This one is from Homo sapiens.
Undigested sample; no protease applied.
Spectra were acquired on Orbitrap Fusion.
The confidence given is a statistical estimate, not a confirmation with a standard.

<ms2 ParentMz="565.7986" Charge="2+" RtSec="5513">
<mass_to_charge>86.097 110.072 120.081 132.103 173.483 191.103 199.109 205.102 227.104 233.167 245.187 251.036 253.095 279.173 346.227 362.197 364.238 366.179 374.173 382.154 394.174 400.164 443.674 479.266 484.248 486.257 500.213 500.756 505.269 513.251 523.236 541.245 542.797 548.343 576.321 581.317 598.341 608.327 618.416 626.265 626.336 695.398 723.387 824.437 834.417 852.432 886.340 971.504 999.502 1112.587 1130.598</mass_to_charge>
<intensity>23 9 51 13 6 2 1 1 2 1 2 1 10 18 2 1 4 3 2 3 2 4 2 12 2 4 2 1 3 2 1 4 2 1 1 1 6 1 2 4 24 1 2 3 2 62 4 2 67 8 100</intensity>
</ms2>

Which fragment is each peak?
m/z 132.103: y1 +L
m/z 279.173: y2 +F
m/z 505.269: y4 +PE
m/z 364.238: b3 +LLH
m/z 479.266: b4 +D
m/z 626.336: b5 +F
m/z 723.387: b6 +P
m/z 362.197: b6(2+)
m/z 852.432: b7 +E
m/z 999.502: b8 +F
m/z 346.227: b3-18
m/z 608.327: b5-18
m/z 834.417: b7-18
m/z 598.341: a5
m/z 695.398: a6
m/z 824.437: a7
m/z 971.504: a8
m/z 1130.598: prec
m/z 199.109: internal PE-28
m/z 227.104: internal PE
m/z 253.095: internal HD
m/z 366.179: internal LHD
m/z 374.173: internal FPE
m/z 400.164: internal HDF
m/z 513.251: internal LHDF
m/z 86.097: L/I immonium
m/z 110.072: H immonium
m/z 120.081: F immonium

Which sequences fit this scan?
LLHDFPEFL, probability 99%

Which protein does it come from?
CCR4-NOT transcription complex subunit 1 (CNOT1, A5YKK6), residues 2102 to 2110.

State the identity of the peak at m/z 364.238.
m/z 364.238 is b3: the first 3 residues (LLH), charge 1+.

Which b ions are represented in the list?
b3, b4, b5, b6, b7 and b8.